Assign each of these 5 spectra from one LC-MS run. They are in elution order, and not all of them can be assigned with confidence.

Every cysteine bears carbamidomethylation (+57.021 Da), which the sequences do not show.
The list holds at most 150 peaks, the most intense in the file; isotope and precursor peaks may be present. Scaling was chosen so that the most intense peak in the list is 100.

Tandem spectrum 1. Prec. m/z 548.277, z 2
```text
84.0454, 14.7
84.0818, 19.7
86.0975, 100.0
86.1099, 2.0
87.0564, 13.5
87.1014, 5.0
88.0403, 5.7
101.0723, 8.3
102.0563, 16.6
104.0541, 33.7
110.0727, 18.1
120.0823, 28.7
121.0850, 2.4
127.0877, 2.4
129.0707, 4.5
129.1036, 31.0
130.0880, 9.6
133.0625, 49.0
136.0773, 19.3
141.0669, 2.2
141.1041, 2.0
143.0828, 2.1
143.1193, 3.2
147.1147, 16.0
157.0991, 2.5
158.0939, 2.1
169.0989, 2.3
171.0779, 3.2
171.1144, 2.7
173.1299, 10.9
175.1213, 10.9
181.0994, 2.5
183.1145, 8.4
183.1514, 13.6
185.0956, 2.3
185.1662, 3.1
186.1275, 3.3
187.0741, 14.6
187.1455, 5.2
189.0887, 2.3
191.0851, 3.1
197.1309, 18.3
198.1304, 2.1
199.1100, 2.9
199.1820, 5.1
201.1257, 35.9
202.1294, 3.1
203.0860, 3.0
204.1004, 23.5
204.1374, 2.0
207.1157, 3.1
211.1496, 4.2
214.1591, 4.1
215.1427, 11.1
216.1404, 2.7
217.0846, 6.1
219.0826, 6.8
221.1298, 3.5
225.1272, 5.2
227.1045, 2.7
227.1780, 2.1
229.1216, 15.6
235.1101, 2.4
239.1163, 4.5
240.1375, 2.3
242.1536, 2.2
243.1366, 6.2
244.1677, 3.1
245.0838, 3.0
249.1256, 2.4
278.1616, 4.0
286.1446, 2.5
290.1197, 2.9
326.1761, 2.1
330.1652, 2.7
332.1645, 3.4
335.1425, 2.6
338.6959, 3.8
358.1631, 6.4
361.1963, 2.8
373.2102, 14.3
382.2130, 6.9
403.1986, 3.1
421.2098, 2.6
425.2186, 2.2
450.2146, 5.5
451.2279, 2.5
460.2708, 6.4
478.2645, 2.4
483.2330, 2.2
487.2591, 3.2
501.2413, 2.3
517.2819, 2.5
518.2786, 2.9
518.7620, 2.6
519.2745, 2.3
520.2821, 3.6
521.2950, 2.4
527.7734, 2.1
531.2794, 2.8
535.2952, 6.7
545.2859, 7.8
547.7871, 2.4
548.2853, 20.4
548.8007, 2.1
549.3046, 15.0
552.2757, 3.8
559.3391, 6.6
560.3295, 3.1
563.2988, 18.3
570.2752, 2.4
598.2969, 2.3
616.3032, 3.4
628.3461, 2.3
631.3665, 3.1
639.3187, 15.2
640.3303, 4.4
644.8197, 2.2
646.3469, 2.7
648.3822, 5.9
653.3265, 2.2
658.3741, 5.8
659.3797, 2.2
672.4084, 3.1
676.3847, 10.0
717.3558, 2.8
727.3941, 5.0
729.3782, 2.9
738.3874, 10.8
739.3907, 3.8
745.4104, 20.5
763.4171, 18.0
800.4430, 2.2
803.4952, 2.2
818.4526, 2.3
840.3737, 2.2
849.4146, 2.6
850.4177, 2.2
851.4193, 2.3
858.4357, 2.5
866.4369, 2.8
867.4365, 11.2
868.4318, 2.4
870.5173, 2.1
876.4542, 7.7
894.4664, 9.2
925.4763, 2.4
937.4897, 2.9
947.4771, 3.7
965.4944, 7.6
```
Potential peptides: {"DLEVSTFER": "80%"}
Identified fragments:
ion	m/z
imm(E-H2O)	84.0454
imm(L/I)	86.0975
imm(L/I) M+1	87.1014
a1	88.0403
imm(E)	102.0563
imm(F)	120.0823
imm(F) M+1	121.0850
y1-NH3	158.0939
y1	175.1213
a2	201.1257
a2 M+1	202.1294
b2	229.1216
a3	330.1652
b3	358.1631
y7-H2O++	425.2186
y3	451.2279
y4	552.2757
y5	639.3187
y6	738.3874
y6 M+1	739.3907
y7-H2O	849.4146
y7-H2O M+1	850.4177
y7-H2O M+2	851.4193
y7	867.4365

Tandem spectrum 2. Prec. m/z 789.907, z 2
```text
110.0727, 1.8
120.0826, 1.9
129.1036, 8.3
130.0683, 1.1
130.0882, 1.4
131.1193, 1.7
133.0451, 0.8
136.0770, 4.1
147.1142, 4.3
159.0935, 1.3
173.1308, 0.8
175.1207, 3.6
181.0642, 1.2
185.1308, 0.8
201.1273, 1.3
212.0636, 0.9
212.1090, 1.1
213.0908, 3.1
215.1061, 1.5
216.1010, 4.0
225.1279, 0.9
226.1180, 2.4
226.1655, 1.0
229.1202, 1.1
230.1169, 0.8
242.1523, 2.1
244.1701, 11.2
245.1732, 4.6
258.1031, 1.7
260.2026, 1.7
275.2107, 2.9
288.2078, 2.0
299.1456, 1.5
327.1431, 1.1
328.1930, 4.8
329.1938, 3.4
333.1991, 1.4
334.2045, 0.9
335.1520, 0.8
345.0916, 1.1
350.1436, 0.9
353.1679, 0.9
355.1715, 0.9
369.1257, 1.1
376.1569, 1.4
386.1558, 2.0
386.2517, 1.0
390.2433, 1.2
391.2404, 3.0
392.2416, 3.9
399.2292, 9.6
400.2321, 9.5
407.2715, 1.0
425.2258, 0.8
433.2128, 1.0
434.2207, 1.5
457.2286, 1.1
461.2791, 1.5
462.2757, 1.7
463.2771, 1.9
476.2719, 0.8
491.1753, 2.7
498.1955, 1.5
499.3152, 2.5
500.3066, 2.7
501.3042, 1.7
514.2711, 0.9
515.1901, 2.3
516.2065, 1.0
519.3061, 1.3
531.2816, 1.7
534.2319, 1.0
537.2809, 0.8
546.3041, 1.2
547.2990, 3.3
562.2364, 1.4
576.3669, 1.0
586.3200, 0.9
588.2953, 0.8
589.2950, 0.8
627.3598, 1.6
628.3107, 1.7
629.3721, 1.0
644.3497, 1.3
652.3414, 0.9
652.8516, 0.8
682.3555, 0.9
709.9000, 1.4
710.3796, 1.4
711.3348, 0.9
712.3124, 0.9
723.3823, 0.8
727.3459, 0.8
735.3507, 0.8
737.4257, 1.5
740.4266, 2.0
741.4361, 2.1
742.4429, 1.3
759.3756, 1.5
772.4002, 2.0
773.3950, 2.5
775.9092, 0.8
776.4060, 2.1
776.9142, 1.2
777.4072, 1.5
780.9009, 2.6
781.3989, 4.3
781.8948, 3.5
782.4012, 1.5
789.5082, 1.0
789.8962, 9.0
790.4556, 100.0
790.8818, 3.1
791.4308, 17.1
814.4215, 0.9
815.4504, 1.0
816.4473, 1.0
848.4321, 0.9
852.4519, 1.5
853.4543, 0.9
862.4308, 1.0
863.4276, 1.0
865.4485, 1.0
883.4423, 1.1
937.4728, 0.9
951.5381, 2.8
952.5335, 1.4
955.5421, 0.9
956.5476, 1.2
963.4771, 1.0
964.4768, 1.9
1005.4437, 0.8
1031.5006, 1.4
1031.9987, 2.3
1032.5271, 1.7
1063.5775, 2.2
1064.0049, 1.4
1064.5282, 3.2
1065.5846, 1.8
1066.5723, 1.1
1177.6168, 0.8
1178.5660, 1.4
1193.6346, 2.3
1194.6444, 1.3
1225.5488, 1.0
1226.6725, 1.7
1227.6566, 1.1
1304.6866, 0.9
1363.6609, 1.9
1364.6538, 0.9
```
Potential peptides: {"CPQEIVDYIADKK": "90%"}
Mods: only the fixed ones; Elemental formula: C69H111N17O23S; Calculated mass: 1577.7759 Da; Matched intensity: 15%; Order not fixed by the main ion series: P2-Q3
Identified fragments:
ion	m/z
y1-H2O	129.1036
y1-NH3	130.0882
a1	133.0451
imm(Y)	136.0770
y1	147.1142
y2	275.2107
b3-NH3	369.1257
b3	386.1558
y3	390.2433
y4	461.2791
y8++	476.2719
b4	515.1901
y11-H2O++	652.3414
y11-NH3++	652.8516
y12++	709.9000
b6	727.3459
y6	737.4257
p-H2O++	780.9009
p-NH3++	781.3989
p-NH3++ M+1	781.8948
p-NH3++ M+2	782.4012
y7	852.4519
y7 M+1	853.4543
y8	951.5381
y8 M+1	952.5335
b8	1005.4437
y10	1193.6346
y10 M+1	1194.6444
y11-NH3	1304.6866

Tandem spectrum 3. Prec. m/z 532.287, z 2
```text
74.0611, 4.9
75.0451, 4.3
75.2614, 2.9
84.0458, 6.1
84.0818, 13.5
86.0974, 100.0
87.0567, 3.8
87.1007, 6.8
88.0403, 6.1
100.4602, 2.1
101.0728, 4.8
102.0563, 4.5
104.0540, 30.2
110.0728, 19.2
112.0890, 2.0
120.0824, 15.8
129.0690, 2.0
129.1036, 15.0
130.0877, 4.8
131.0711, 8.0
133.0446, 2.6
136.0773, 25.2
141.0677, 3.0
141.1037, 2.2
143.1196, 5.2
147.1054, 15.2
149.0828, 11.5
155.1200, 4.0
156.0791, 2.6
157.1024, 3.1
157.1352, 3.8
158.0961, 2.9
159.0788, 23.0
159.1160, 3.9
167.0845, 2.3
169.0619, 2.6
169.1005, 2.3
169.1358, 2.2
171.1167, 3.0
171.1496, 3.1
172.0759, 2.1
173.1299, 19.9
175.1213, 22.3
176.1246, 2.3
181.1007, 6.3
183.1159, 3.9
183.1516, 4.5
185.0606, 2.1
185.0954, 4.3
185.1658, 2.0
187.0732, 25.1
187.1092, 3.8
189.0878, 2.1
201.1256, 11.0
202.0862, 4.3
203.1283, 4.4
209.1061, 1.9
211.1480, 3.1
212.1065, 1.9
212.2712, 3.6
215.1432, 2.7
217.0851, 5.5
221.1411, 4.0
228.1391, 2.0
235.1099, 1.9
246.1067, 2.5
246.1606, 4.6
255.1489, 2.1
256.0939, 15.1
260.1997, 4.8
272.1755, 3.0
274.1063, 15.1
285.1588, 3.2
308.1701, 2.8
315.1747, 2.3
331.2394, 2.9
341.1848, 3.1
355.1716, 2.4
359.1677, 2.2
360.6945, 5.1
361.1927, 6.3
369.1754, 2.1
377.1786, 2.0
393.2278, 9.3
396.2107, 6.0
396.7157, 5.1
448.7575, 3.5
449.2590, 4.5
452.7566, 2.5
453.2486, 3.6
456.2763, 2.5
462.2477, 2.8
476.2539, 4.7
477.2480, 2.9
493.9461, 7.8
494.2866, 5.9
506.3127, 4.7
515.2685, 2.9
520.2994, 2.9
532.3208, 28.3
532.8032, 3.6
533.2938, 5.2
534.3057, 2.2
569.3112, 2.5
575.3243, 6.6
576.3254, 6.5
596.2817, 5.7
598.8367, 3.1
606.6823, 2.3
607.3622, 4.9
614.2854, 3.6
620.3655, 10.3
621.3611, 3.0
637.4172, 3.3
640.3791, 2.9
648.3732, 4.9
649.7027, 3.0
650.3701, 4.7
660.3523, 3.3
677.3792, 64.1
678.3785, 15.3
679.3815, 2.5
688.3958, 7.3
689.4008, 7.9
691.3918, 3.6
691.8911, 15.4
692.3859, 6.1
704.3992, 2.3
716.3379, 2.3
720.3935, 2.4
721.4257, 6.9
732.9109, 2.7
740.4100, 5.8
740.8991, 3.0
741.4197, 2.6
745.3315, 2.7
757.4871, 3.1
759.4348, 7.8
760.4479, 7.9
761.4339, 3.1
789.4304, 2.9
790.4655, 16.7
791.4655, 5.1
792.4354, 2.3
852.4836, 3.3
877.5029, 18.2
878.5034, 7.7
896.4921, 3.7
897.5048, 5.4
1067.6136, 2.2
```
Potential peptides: {"DASLGNLFAR": "99%"}
Mods: none; Elemental formula: C46H74N14O15; Calculated mass: 1062.5458 Da; Matched intensity: 43%; Order not fixed by the main ion series: D1-A2
Identified fragments:
ion	m/z
imm(L/I)	86.0974
imm(N)	87.0567
imm(L/I) M+1	87.1007
a1	88.0403
imm(R-NH3)	112.0890
imm(F)	120.0824
y1-NH3	158.0961
a2	159.0788
b2-H2O	169.0619
SL-CO internal	173.1299
y1	175.1213
y1 M+1	176.1246
SL-H2O internal	183.1159
b2	187.0732
SL internal	201.1256
a3	246.1067
y2	246.1606
b3-H2O	256.0939
b3	274.1063
LGN internal	285.1588
b4-H2O	369.1754
y3	393.2278
y4	506.3127
y5	620.3655
y6-NH3	660.3523
y6	677.3792
y6 M+1	678.3785
y6 M+2	679.3815
y7	790.4655
y7 M+1	791.4655
y8	877.5029
y8 M+1	878.5034

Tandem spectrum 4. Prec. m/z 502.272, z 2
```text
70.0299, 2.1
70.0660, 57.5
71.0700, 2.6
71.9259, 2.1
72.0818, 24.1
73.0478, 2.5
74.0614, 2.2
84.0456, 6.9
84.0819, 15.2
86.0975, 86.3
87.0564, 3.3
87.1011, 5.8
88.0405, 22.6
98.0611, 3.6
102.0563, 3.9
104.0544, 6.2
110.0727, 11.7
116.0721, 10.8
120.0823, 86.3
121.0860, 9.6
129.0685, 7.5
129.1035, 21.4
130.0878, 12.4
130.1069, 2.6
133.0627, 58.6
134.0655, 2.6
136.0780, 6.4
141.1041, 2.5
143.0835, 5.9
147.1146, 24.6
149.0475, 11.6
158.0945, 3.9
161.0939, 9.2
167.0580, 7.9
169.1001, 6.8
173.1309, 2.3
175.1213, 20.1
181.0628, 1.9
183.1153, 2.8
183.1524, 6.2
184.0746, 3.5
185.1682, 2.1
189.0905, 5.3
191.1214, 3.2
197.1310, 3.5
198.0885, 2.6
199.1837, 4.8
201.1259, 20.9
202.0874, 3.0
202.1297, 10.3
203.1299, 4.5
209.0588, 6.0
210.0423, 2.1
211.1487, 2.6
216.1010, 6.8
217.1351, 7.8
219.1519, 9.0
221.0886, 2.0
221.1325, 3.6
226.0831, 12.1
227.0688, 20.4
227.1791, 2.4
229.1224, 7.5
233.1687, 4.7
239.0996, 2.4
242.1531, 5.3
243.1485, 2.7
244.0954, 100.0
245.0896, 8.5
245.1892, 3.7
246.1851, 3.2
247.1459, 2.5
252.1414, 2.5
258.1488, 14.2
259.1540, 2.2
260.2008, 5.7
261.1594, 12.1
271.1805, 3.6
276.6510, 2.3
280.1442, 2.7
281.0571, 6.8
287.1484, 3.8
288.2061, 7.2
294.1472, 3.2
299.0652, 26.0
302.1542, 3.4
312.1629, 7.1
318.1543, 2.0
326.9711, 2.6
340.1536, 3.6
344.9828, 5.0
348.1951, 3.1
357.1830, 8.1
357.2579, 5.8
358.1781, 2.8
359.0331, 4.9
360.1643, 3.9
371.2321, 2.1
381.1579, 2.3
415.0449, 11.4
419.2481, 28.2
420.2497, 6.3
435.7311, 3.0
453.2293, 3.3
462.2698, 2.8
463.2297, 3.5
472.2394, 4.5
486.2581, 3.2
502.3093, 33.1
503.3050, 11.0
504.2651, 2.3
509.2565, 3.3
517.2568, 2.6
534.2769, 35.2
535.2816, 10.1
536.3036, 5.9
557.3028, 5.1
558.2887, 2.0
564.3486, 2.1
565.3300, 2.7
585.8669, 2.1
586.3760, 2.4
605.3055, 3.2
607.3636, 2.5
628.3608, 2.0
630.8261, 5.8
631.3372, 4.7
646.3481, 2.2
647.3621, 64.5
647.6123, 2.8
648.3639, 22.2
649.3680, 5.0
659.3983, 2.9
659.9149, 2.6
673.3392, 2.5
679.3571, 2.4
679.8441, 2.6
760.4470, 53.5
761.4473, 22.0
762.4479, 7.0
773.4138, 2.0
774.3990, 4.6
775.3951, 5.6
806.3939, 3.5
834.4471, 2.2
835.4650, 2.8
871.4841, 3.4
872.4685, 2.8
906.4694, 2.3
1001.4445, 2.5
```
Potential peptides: {"DQIIDMLR": "99%"}
Mods: none; Elemental formula: C42H74N12O14S; Calculated mass: 1002.5168 Da; Matched intensity: 43%; Order not fixed by the main ion series: D1-Q2
Identified fragments:
ion	m/z
imm(Q-NH3)	84.0456
imm(L/I)	86.0975
imm(L/I) M+1	87.1011
a1	88.0405
imm(M)	104.0544
y1-NH3	158.0945
y1	175.1213
II-CO internal	199.1837
ID-CO internal	201.1259
a2	216.1010
b2-H2O	226.0831
b2-NH3	227.0688
II internal	227.1791
ID internal	229.1224
QI internal	242.1531
b2	244.0954
y2-NH3	271.1805
y2	288.2061
b3-NH3	340.1536
b3	357.1830
IDM internal	360.1643
y3	419.2481
y3 M+1	420.2497
y4	534.2769
y4 M+1	535.2816
y5	647.3621
y5 M+1	648.3639
y5 M+2	649.3680
y6	760.4470
y6 M+1	761.4473
y6 M+2	762.4479
y7-NH3	871.4841

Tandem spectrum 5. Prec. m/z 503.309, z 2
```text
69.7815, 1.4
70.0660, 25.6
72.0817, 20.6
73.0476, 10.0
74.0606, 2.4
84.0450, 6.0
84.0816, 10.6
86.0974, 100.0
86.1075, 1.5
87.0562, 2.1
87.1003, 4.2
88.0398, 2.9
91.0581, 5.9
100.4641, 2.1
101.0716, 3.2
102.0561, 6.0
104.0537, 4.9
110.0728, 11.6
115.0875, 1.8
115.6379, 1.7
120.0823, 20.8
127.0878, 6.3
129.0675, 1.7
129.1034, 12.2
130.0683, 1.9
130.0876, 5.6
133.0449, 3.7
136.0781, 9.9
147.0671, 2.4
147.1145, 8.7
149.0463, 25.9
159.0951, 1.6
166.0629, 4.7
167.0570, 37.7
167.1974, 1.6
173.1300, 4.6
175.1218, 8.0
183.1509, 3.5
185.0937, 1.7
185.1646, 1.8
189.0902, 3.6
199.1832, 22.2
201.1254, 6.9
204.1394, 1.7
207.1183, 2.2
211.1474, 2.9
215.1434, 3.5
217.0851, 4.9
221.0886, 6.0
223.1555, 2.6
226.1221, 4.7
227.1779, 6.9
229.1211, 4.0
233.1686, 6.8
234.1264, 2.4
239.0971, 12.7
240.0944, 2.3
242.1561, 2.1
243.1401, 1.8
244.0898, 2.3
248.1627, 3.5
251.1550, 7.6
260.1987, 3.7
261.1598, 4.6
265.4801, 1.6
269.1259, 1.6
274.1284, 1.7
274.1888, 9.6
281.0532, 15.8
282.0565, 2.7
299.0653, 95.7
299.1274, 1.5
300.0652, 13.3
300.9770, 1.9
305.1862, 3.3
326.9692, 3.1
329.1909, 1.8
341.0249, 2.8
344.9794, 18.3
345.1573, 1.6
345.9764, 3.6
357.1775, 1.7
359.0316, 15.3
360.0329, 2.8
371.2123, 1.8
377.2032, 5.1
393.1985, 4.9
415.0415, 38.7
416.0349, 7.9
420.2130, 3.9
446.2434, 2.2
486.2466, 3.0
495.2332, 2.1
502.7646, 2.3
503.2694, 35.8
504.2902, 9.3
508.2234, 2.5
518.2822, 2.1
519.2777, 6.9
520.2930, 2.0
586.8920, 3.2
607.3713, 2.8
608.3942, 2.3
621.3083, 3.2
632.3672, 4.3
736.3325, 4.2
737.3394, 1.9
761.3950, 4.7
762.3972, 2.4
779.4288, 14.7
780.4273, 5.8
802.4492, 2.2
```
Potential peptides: {"LIFLVDASK": "85%"}
Mods: none; Elemental formula: C48H80N10O13; Calculated mass: 1004.5906 Da; Matched intensity: 28%; Order not fixed by the main ion series: A7-S8
Identified fragments:
ion	m/z
imm(V)	72.0817
imm(K-NH3)	84.0816
imm(L/I)	86.0974
imm(L/I) M+1	87.1003
imm(D)	88.0398
imm(F)	120.0823
y1-H2O	129.1034
y1-NH3	130.0876
y1	147.1145
a2	199.1832
b2	227.1779
y3	305.1862
y4	420.2130
y5	519.2777
y6	632.3672
y7	779.4288
y7 M+1	780.4273

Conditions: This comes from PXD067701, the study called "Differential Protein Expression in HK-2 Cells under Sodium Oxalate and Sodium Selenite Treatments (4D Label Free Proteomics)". The sample was taken from Homo sapiens. Conditions of this sample: strain: HK-2; material: cells. The proteins underwent trypsin digestion. Which instrument and fragmentation? Q Exactive and HCD.